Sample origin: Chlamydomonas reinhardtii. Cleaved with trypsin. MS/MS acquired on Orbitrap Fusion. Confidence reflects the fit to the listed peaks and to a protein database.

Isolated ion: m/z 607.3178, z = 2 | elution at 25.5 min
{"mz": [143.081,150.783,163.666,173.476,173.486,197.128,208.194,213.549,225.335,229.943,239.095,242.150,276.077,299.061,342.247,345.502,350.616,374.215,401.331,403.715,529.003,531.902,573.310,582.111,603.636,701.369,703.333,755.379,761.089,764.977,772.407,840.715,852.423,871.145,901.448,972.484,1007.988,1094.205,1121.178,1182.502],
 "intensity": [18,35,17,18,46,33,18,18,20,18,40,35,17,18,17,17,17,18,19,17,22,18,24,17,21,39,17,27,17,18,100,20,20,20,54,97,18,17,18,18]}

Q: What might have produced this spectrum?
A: AAVAEAQAQAQR
Match probability: 99%

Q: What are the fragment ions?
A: b2+ at 143.081; b3+ at 242.150; y3+ at 374.215; y5+ at 573.310; y6+ at 701.369; y7-NH3+ at 755.379; y7+ at 772.407; y8+ at 901.448; y9+ at 972.484

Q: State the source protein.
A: type I protein arginine methyltransferase (CHLRE_09g393050v5, A0A2K3DDC9), residues 593 to 604.

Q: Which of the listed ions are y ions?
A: y3, y5, y6, y7, y8 and y9.

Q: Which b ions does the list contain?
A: b2 and b3.

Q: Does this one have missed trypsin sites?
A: Count: 0.